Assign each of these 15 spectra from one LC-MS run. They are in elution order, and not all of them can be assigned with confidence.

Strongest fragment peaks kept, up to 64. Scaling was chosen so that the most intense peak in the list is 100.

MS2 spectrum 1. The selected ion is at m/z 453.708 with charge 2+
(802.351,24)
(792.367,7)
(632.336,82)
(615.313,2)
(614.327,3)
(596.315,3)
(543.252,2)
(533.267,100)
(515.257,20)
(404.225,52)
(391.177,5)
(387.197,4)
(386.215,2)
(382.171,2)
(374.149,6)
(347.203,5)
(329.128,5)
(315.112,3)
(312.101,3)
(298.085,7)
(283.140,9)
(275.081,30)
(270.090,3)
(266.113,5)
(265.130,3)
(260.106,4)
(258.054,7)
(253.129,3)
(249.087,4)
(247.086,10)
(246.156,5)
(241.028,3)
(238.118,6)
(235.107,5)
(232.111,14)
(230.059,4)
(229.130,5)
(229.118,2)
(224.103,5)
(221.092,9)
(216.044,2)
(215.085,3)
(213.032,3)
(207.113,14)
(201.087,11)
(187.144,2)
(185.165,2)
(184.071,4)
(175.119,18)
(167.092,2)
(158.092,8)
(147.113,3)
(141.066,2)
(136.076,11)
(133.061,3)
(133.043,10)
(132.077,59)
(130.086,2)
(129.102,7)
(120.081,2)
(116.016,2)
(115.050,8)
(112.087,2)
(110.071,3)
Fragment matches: 112.087 is imm(R-NH3); 133.043 is imm(C(cam)); 158.092 is y1-NH3; 175.119 is y1; 229.118 is internal-VE; 229.130 is y2-NH3; 232.111 is internal-C(cam)V-CO; 246.156 is y2; 247.086 is a2; 258.054 is b2-NH3; 260.106 is internal-C(cam)V; 275.081 is b2; 347.203 is y3; 374.149 is b3; 386.215 is y4-H2O; 387.197 is y4-NH3; 404.225 is y4; 515.257 is y5-H2O; 533.267 is y5; 614.327 is y6-H2O; 615.313 is y6-NH3; 632.336 is y6; 792.367 is y7
Best match: NC(cam)VEGTAR (prob. 99%)
Formula: C34H59N13O14S

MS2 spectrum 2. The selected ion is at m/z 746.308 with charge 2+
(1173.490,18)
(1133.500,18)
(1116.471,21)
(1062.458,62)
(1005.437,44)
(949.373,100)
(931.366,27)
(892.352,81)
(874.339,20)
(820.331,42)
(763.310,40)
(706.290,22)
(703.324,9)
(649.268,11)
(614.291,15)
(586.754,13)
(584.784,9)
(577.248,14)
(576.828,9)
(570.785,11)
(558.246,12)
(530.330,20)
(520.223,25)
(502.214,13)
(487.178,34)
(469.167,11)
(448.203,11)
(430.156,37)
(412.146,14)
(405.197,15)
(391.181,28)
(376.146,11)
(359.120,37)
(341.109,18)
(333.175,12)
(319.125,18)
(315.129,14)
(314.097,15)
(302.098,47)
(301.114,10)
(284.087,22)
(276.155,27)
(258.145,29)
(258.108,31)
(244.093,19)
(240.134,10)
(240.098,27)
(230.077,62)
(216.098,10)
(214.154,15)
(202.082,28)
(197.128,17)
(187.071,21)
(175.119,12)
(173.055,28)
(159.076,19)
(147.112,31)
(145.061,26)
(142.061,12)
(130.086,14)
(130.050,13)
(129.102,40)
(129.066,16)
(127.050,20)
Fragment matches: 129.102 is y1-H2O; 130.086 is y1-NH3; 145.061 is a1; 147.112 is y1; 159.076 is internal-GE-CO; 173.055 is b1; 187.071 is internal-GE; 202.082 is a2; 216.098 is internal-EN-CO; 230.077 is b2; 240.098 is internal-EQ-H2O; 244.093 is internal-EN; 258.108 is internal-EQ; 258.145 is y2-H2O; 276.155 is y2; 315.129 is internal-GEQ; 341.109 is b3-H2O; 359.120 is b3; 391.181 is y3; 469.167 is b4-H2O; 487.178 is b4; 502.214 is y4-H2O; 520.223 is y4; 558.246 is y9-H2O++; 649.268 is y5; 763.310 is y6; 874.339 is y7-H2O; 892.352 is y7; 1005.437 is y8; 1116.471 is y9-NH3; 1133.500 is y9
Best match: (cam)-DGEQIENEEDEK (prob. 75%); or D(cam)GEQIENEEDEK (prob. 10%)
The doubt is over which residue is modified.
Protein match: Neural cell adhesion molecule 1 (NCAM1, P31836)
Residues: 250-261

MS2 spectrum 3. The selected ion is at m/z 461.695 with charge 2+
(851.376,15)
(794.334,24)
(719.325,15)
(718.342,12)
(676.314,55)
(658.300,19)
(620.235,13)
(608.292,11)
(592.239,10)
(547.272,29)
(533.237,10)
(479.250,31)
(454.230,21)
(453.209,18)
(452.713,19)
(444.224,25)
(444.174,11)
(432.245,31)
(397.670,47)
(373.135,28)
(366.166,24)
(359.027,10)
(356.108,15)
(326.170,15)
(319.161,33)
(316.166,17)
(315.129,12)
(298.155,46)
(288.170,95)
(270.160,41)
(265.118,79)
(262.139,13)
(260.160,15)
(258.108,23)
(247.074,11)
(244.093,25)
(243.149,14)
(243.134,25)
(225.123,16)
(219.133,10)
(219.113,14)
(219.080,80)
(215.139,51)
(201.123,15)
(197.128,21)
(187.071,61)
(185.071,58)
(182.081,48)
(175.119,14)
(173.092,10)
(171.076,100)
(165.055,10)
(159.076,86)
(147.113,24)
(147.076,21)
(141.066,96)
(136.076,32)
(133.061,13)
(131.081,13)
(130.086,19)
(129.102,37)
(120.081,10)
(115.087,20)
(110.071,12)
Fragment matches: 129.102 is y1-H2O; 130.086 is y1-NH3; 147.113 is y1; 219.080 is a2; 247.074 is b2; 262.139 is y2; 319.161 is y3; 432.245 is y4; 547.272 is y5; 658.300 is y6-H2O; 676.314 is y6
Best match: DMEDLGDK (prob. 99%)
Formula: C36H59N9O17S
Protein match: CDGSH iron-sulfur domain-containing protein 1 (CISD1, Q3ZBU2)
Residues: 59-66

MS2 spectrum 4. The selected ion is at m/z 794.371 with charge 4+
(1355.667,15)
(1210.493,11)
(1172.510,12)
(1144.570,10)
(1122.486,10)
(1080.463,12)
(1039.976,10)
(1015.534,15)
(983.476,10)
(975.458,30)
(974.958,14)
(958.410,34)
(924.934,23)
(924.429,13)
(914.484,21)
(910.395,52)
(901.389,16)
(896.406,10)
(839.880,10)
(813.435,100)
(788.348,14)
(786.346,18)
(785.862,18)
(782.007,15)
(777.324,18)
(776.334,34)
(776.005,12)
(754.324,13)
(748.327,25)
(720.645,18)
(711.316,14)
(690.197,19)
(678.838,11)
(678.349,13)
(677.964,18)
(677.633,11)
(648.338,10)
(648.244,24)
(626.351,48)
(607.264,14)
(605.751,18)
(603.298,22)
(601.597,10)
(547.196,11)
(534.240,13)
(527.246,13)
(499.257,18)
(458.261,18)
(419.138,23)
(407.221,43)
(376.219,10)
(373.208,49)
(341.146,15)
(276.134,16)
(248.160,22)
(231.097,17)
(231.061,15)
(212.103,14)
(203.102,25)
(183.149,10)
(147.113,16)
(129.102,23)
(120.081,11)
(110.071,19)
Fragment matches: 110.071 is imm(H); 129.102 is y1-H2O; 147.113 is y1; 203.102 is a2; 212.103 is internal-PN; 231.097 is b2; 341.146 is internal-EPN; 373.208 is y3; 407.221 is y7++; 603.298 is y5; 605.751 is b10++; 607.264 is b16+++; 677.633 is b18+++; 677.964 is b18+++ iso1; 720.645 is b19+++; 754.324 is b20+++; 786.346 is b14-H2O++; 813.435 is y7; 901.389 is b16-H2O++; 910.395 is b16++; 914.484 is y8; 958.410 is b8; 1015.534 is y9; 1080.463 is b19++; 1144.570 is y10; 1172.510 is b21-H2O++; 1210.493 is b10; 1355.667 is y12
Best match: TEEERTPN(deam)HDGGKHTEPNETTPLTEPEK (prob. 85%)
Formula: C131H204N38O54
Protein match: Neural cell adhesion molecule 1 (NCAM1, P31836)
Residues: 791-818

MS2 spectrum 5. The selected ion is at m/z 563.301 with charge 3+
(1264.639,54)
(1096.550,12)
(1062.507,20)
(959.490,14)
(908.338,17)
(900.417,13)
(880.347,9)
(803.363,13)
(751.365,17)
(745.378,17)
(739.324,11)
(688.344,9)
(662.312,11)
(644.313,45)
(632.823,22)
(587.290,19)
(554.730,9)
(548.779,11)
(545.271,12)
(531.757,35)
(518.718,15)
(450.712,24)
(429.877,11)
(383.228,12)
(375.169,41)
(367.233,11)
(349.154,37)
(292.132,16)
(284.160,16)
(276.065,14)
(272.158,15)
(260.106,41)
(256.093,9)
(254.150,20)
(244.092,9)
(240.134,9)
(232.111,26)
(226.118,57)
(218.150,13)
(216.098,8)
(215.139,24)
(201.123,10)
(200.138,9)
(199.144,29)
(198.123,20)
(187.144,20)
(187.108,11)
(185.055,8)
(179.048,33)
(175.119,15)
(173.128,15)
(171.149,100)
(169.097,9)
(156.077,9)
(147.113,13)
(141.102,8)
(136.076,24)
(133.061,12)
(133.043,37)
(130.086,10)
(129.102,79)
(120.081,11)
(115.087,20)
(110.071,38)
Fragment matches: 110.071 is imm(H); 171.149 is a2; 199.144 is b2; 548.779 is y10++; 632.823 is y12++; 688.344 is y13-NH3++; 745.378 is y14++; 959.490 is y9; 1096.550 is y10; 1264.639 is y12
Best match: VVPQPAHSSRPSQNIA (prob. 75%)

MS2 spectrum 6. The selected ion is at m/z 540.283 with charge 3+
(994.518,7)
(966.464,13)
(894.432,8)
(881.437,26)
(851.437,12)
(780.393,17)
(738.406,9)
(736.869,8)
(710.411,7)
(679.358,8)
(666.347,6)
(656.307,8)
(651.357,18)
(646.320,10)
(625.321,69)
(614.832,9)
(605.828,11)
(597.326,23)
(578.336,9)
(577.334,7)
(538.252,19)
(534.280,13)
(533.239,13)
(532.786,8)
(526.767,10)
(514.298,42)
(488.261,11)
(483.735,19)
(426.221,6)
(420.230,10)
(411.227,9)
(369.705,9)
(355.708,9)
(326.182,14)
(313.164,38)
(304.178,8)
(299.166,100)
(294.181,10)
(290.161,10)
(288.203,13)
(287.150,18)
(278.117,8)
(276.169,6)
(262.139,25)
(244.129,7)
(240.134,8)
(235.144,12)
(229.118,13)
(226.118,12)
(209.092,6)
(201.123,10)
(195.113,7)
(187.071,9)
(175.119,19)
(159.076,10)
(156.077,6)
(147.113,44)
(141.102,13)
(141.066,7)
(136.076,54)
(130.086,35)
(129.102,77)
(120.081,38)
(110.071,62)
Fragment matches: 110.071 is imm(H); 120.081 is imm(F); 129.102 is y1-H2O; 130.086 is y1-NH3; 147.113 is y1; 244.129 is y2-H2O; 262.139 is y2; 276.169 is internal-KF; 287.150 is b2-NH3; 304.178 is b2; 313.164 is b5++; 369.705 is b6++; 411.227 is b7-H2O++; 420.230 is b7++; 488.261 is b4; 532.786 is b9-NH3++; 534.280 is prec-H2O+++; 538.252 is y4; 597.326 is a5; 605.828 is b10-H2O++; 614.832 is b10++; 625.321 is b5; 666.347 is y5; 679.358 is b11++; 710.411 is a6; 736.869 is b12++; 738.406 is b6; 780.393 is y6; 881.437 is y7; 994.518 is y8
Best match: FRPSHLTNKFEDK (prob. 99%)
Formula: C73H111N21O21
Protein match: Protein disulfide-isomerase A3 (PDIA3, P38657)
Residues: 206-218

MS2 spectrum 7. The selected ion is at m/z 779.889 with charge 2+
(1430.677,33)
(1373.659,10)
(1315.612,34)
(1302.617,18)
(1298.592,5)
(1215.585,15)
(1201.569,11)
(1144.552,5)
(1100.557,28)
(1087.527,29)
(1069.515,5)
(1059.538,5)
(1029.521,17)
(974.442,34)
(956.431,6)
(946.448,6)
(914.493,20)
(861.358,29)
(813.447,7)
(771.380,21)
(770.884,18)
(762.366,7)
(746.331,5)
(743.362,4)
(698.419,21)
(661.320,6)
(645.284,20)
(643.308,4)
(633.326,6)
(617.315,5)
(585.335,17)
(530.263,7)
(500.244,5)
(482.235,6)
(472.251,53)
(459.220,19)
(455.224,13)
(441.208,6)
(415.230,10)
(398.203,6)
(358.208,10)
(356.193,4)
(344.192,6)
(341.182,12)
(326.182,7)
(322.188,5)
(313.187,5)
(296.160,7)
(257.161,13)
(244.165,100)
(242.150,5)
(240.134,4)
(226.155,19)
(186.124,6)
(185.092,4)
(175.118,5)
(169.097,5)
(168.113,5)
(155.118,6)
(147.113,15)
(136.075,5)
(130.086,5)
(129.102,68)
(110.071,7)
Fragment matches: 129.102 is y1-H2O; 130.086 is y1-NH3; 147.113 is y1; 168.113 is b2-H2O; 169.097 is b2-NH3; 186.124 is b2; 226.155 is y2-H2O; 240.134 is b3-NH3; 244.165 is y2; 257.161 is b3; 326.182 is b4-H2O; 341.182 is y3-NH3; 344.192 is b4; 358.208 is y3; 398.203 is y4-NH3; 415.230 is y4; 441.208 is b5-H2O; 455.224 is y5-NH3; 459.220 is b5; 472.251 is y5; 585.335 is y6; 645.284 is b7; 698.419 is y7; 746.331 is b8; 770.884 is prec-H2O++; 771.380 is prec-NH3++; 813.447 is y8; 861.358 is b9; 914.493 is y9; 946.448 is a10; 956.431 is b10-H2O; 974.442 is b10; 1029.521 is y10; 1059.538 is a11; 1069.515 is b11-H2O; 1087.527 is b11; 1100.557 is y11; 1144.552 is b12; 1201.569 is b13; 1215.585 is y12; 1298.592 is b14-NH3; 1302.617 is y13; 1315.612 is b14; 1373.659 is y14; 1430.677 is y15
Best match: KGASDAN(deam)TDLIGGNPK (prob. 99%)
Formula: C64H107N19O26
Protein match: Monocarboxylate transporter 1 (SLC16A1, Q3MHW6)
Residues: 224-239

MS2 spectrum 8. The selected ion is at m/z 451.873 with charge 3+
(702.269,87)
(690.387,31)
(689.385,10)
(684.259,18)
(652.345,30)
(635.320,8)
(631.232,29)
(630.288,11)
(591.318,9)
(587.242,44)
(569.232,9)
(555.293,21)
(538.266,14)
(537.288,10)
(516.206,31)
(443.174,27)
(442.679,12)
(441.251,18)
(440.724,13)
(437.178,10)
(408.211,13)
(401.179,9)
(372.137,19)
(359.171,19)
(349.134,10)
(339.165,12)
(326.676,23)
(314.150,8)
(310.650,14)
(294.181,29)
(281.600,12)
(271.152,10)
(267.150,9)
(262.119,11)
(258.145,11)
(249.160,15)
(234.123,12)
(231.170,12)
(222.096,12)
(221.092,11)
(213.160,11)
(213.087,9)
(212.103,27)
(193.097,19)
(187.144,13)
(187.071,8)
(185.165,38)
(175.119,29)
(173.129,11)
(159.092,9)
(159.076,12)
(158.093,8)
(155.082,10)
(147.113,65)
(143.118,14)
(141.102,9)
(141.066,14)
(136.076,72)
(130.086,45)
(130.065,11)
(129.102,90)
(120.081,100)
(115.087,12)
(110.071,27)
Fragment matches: 120.081 is imm(F); 129.102 is y1-H2O; 130.086 is y1-NH3; 147.113 is y1; 159.076 is a2; 187.071 is b2; 294.181 is y2; 326.676 is y5++; 359.171 is internal-PNF; 401.179 is internal-DRE; 441.251 is y3; 516.206 is internal-DRED; 538.266 is y4-NH3; 555.293 is y4; 569.232 is b5-H2O; 587.242 is b5; 635.320 is y5-NH3; 652.345 is y5; 684.259 is b6-H2O; 702.269 is b6
Best match: ADREDDPNFFK (prob. 99%)
Formula: C59H84N16O21

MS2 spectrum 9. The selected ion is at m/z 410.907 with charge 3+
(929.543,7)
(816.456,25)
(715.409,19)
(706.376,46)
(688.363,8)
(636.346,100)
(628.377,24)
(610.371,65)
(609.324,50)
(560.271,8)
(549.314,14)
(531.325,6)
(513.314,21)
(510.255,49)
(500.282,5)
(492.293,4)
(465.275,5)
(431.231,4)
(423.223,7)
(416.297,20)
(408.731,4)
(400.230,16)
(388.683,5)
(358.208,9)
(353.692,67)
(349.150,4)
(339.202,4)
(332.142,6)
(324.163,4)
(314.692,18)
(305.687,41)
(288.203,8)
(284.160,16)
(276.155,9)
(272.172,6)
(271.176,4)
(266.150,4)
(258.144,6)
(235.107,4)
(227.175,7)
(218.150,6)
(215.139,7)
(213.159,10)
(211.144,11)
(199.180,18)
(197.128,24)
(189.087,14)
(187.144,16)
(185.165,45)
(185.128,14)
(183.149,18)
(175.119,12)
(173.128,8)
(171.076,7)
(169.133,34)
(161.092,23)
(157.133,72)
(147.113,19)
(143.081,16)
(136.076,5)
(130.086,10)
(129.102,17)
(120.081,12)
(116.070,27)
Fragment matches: 129.102 is y1-H2O; 130.086 is y1-NH3; 147.113 is y1; 161.092 is a2; 171.076 is b2-H2O; 189.087 is b2; 284.160 is b3-H2O; 305.687 is y5-H2O++; 314.692 is y5++; 358.208 is y6++; 408.731 is y7++; 416.297 is y3; 465.275 is y8++; 513.314 is y4-H2O; 531.325 is y4; 610.371 is y5-H2O; 628.377 is y5; 715.409 is y6; 816.456 is y7; 929.543 is y8
Best match: STILTSPDLRK (prob. 99%)
Formula: C53H95N15O18
Protein match: Aspartate aminotransferase, mitochondrial (GOT2, P12344)
Residues: 328-338

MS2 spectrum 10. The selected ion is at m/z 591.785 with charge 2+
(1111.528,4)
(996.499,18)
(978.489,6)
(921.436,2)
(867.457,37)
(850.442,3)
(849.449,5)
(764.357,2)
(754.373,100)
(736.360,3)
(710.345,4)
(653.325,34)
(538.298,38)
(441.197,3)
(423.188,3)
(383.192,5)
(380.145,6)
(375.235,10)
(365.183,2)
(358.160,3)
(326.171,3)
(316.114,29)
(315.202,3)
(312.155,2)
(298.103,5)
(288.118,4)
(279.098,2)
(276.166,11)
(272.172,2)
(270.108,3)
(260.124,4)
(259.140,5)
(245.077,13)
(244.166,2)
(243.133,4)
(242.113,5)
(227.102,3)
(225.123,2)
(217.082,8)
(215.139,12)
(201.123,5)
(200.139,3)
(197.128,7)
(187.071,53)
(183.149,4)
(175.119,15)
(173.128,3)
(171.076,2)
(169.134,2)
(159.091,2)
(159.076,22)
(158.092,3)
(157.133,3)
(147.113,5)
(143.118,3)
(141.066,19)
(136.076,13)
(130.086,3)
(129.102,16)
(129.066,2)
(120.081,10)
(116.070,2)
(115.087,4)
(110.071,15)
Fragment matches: 136.076 is imm(Y); 158.092 is y1-NH3; 159.076 is a2; 173.128 is internal-VT-CO; 175.119 is y1; 187.071 is b2; 197.128 is internal-LT-H2O; 201.123 is internal-VT; 215.139 is internal-LT; 217.082 is internal-TD; 225.123 is internal-EL-H2O; 243.133 is internal-EL; 245.077 is internal-DE; 259.140 is y2-NH3; 276.166 is y2; 279.098 is internal-DY; 288.118 is a3; 298.103 is b3-H2O; 316.114 is b3; 358.160 is internal-DEL; 375.235 is y3; 380.145 is internal-TDY; 538.298 is y4; 653.325 is y5; 736.360 is y6-H2O; 754.373 is y6; 849.449 is y7-H2O; 867.457 is y7; 978.489 is y8-H2O; 996.499 is y8; 1111.528 is y9
Best match: ADELTDYVTR (prob. 99%)
Formula: C50H79N13O20
Protein match: Rod cGMP-specific 3',5'-cyclic phosphodiesterase subunit beta (PDE6B, P23439)
Residues: 164-173

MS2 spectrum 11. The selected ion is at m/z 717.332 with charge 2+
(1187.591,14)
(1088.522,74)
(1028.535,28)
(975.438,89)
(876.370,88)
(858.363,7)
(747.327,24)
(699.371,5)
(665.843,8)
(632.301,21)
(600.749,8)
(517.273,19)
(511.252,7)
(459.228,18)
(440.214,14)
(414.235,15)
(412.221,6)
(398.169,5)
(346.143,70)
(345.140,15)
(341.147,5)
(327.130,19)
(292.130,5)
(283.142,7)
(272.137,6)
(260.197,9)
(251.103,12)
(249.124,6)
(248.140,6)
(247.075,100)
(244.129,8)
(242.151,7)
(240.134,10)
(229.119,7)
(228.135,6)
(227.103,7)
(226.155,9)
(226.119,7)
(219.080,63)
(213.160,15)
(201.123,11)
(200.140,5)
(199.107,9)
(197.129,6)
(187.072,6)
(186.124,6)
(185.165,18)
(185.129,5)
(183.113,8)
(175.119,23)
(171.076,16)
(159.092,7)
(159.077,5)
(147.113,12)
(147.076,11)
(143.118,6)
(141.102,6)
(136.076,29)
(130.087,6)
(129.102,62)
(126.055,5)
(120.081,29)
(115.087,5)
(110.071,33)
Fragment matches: 175.119 is y1; 185.165 is internal-VL-CO; 201.123 is internal-VE-CO; 213.160 is internal-VL; 219.080 is a2; 229.119 is internal-VE; 247.075 is b2; 272.137 is y2-NH3; 346.143 is b3; 459.228 is b4; 517.273 is y4; 632.301 is y5; 747.327 is y6; 858.363 is y7-H2O; 876.370 is y7; 975.438 is y8; 1088.522 is y9; 1187.591 is y10
Best match: DMVLVEDDEVNR (prob. 99%)
Formula: C58H96N16O24S

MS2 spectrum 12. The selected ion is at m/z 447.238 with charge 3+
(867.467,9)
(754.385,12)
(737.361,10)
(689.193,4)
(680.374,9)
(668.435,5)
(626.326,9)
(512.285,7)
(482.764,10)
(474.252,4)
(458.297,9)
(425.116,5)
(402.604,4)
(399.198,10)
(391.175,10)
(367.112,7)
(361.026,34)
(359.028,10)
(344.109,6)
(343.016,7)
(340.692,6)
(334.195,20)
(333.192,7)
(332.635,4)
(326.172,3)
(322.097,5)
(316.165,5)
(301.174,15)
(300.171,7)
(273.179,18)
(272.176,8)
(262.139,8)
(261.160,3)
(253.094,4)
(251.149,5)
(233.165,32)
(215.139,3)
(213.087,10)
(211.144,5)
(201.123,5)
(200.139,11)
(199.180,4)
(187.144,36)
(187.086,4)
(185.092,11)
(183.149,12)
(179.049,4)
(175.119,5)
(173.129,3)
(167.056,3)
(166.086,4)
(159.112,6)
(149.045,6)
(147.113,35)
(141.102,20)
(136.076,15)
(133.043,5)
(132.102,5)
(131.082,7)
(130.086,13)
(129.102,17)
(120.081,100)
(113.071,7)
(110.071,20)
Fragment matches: 110.071 is imm(H); 120.081 is imm(F); 129.102 is y1-H2O; 130.086 is y1-NH3; 147.113 is y1; 233.165 is a2; 261.160 is b2; 262.139 is y2; 326.172 is internal-IDP; 399.198 is y3; 474.252 is y8-NH3++; 482.764 is y8++; 512.285 is y4; 626.326 is y5; 737.361 is y6-NH3; 754.385 is y6; 867.467 is y7
Best match: FIDPLQNLHDK (prob. 99%)
Formula: C61H94N16O18
Protein match: SH3 domain containing GRB2 like 2, endophilin A1 (SH3GL2, Q08DX1)
Residues: 139-149

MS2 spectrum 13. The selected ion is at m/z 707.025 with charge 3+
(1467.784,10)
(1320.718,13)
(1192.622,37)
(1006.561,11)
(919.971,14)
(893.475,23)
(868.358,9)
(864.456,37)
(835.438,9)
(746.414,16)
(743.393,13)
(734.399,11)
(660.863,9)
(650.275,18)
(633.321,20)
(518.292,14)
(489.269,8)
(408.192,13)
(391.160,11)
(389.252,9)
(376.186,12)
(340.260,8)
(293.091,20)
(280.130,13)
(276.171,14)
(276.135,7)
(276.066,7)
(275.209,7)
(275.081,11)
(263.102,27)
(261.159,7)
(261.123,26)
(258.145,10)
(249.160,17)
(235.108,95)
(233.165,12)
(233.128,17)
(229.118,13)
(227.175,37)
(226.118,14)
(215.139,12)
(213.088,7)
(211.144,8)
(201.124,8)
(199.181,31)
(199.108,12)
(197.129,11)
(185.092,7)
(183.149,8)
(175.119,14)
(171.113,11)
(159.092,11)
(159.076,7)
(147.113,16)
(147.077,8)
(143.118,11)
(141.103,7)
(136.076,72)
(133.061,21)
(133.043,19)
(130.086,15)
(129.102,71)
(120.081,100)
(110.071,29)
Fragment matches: 120.081 is imm(F); 129.102 is y1-H2O; 130.086 is y1-NH3; 136.076 is imm(Y); 147.113 is y1; 201.124 is internal-LD-CO; 226.118 is internal-QP; 229.118 is internal-LD; 233.128 is internal-PY-CO; 233.165 is internal-IF-CO; 235.108 is a2; 261.123 is internal-PY; 261.159 is internal-IF; 263.102 is b2; 275.209 is y2; 276.135 is internal-FQ; 276.171 is internal-FK; 376.186 is internal-FLD; 389.252 is y3; 391.160 is b3; 408.192 is internal-PYF; 489.269 is internal-IFLD; 518.292 is y4; 633.321 is y5; 660.863 is y11++; 734.399 is y12++; 864.456 is y14++; 893.475 is y7; 919.971 is y15-NH3++; 1006.561 is y8; 1192.622 is y10; 1320.718 is y11; 1467.784 is y12
Best match: DFQPYFKGEIFLDENKK picked at isotope +1 (prob. 99%)
Formula: C100H144N22O29
Protein match: Peroxiredoxin-like 2A (PRXL2A, Q3ZBK2)
Residues: 112-128

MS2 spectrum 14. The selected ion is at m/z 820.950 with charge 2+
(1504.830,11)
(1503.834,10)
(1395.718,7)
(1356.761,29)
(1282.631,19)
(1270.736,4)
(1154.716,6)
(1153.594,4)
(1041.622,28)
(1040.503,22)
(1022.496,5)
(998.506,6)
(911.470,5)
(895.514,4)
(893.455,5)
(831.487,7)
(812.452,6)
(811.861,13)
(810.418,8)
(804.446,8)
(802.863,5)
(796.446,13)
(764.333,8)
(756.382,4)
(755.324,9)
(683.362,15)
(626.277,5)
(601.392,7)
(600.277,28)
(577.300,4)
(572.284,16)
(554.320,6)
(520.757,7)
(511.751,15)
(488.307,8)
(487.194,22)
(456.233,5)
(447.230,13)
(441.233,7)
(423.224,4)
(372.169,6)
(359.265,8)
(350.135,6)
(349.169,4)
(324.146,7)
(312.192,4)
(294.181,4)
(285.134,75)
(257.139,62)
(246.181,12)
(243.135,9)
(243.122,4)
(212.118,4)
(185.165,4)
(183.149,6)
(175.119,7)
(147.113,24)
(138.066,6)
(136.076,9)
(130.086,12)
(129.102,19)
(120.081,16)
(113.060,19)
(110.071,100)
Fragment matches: 110.071 is imm(H); 120.081 is imm(F); 129.102 is y1-H2O; 130.086 is y1-NH3; 147.113 is y1; 243.135 is internal-EL; 246.181 is y2; 257.139 is a2; 285.134 is b2; 294.181 is internal-PLT-H2O; 312.192 is internal-PLT; 350.135 is internal-FSD; 359.265 is y3; 372.169 is b3; 441.233 is internal-PLTE; 447.230 is b8-H2O++; 456.233 is b8++; 487.194 is b4; 488.307 is y4; 511.751 is b9-H2O++; 520.757 is b9++; 554.320 is internal-PLTEL; 572.284 is a5; 577.300 is b10++; 600.277 is b5; 601.392 is y5; 683.362 is internal-PLTELE; 810.418 is b7; 831.487 is y7; 893.455 is b8-H2O; 911.470 is b8; 1022.496 is b9-H2O; 1040.503 is b9; 1041.622 is y9; 1153.594 is b10; 1154.716 is y10; 1282.631 is b11; 1356.761 is y12; 1395.718 is b12; 1503.834 is y13; 1504.830 is y13 iso1
Best match: HFSDLPLTELELVK (prob. 99%)
Formula: C76H121N17O23
Protein match: Rod cGMP-specific 3',5'-cyclic phosphodiesterase subunit alpha (PDE6A, P11541)
Residues: 507-520

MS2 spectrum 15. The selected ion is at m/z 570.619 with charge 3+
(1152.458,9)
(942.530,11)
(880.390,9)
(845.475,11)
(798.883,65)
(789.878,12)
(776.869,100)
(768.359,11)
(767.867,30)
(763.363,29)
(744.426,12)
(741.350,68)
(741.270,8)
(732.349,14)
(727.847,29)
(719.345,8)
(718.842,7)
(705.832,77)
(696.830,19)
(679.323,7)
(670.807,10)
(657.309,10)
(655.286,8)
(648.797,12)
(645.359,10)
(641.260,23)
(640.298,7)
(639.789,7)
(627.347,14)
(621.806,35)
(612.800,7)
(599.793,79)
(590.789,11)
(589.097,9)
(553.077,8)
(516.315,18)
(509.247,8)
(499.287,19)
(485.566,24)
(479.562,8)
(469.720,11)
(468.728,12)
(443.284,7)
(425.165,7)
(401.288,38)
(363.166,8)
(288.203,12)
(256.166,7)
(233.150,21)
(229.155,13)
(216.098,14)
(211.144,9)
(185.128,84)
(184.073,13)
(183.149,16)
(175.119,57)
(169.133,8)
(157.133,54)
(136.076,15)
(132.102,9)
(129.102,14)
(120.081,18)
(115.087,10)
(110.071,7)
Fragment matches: 136.076 is imm(Y); 157.133 is a2; 175.119 is y1; 185.128 is b2; 256.166 is b3; 288.203 is y2; 401.288 is y3; 485.566 is y12+++; 499.287 is y4-NH3; 509.247 is y13+++; 516.315 is y4; 627.347 is y5-H2O; 645.359 is y5; 670.807 is y11-NH3++; 679.323 is y11++; 718.842 is y12-H2O++; 719.345 is y12-H2O++ iso1; 727.847 is y12++; 744.426 is y6; 763.363 is y13++; 789.878 is y14-H2O++; 798.883 is y14++; 845.475 is y7; 942.530 is y8
Best match: IAAPDYVPTVEDILR with a calcium ion in place of two protons (+37.947 Da) (unlocalised) (prob. 90%)

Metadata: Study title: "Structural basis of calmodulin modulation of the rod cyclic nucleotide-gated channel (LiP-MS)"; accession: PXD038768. The sample material stems from Bos taurus. The sample: material: rod outer segment membranes. The protease here was trypsin. Instrument = Orbitrap Exploris 480; fragmentation = HCD.